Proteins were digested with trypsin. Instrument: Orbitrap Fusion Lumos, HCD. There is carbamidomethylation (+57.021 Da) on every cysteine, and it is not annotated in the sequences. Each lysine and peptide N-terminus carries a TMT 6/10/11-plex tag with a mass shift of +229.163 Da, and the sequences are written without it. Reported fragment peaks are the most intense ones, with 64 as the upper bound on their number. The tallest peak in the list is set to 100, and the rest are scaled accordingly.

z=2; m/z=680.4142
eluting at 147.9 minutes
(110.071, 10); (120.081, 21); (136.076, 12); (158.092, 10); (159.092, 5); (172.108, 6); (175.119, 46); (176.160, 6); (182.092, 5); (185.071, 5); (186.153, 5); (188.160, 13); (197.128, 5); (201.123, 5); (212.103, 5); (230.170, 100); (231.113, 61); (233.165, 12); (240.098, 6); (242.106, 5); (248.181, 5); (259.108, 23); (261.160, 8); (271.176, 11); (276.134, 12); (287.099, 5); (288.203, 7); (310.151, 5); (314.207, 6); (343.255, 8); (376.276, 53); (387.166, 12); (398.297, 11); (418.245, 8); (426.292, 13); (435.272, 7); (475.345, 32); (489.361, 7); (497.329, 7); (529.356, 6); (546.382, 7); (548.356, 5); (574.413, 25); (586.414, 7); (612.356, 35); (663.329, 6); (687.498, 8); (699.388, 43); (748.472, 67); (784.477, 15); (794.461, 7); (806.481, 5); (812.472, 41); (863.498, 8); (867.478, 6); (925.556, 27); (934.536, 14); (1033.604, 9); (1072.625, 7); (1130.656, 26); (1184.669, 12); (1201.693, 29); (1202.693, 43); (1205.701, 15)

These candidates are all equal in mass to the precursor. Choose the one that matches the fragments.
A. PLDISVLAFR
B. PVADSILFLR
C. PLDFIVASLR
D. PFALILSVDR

Choice B (PVADSILFLR).

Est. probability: 0.99
Marked peaks:
120.081  imm. F
158.092  y1-NH3
175.119  y1
230.170  whole tag
271.176  y2-NH3
288.203  y2
314.207  internal-SIL
398.297  a2
418.245  y3-NH3
426.292  b2
435.272  y3
497.329  b3
548.356  y4
612.356  b4
699.388  b5
748.472  y6
784.477  a6
794.461  b6-H2O
812.472  b6
863.498  y7
925.556  b7
934.536  y8
1033.604  y9
1072.625  b8